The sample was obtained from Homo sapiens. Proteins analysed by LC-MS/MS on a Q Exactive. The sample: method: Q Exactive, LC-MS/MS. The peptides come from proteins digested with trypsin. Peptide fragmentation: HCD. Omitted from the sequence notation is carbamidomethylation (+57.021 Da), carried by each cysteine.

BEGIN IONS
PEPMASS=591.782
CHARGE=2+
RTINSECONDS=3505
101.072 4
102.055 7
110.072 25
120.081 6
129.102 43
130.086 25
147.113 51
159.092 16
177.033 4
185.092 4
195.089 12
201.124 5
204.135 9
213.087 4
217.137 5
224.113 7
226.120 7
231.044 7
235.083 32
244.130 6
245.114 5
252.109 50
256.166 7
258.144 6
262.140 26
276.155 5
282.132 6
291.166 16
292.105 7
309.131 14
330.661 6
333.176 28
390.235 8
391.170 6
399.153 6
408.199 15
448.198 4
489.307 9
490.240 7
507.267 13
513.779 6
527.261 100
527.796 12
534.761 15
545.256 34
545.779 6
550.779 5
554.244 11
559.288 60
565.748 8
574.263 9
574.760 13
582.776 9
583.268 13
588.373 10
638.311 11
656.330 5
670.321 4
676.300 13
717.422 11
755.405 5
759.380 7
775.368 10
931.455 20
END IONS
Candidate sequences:
#1 NHGVVMPDAN[Deamidated]K (0.99)
Modifications: deamidation on N10
Chemical formula: C49H79N15O17S
Theoretical neutral mass: 1181.5499 Da
From protein: Methylmalonate-semialdehyde/malonate-semialdehyde dehydrogenase [acylating], mitochondrial (ALDH6A1, Q02252)
Location: 288-298
Species: Homo sapiens
Observed mass: 1181.549 Da
Stretches of unproven order: P7-D8
Fragment ions: 110.07 immonium H, 129.10 y1-18, 130.09 y1-17, 147.11 y1, 185.09 int. PD-28, 195.09 int. HG, 213.09 int. PD, 224.11 a2, 235.08 b2-17, 244.13 y2-18, 245.11 y2-17, 252.11 b2, 256.17 int. GVV, 262.14 y2, 292.11 b3-17, 309.13 b3, 333.18 y3, 391.17 b4-17, 399.15 int. PDAN[Deamidated], 408.20 b4, 490.24 b5-17, 507.27 b5, 534.76 y10(2+), 545.26 y5, 582.78 parent-18(2+), 583.27 parent-17(2+), 638.31 b6, 676.30 y6, 775.37 y7, 931.46 y9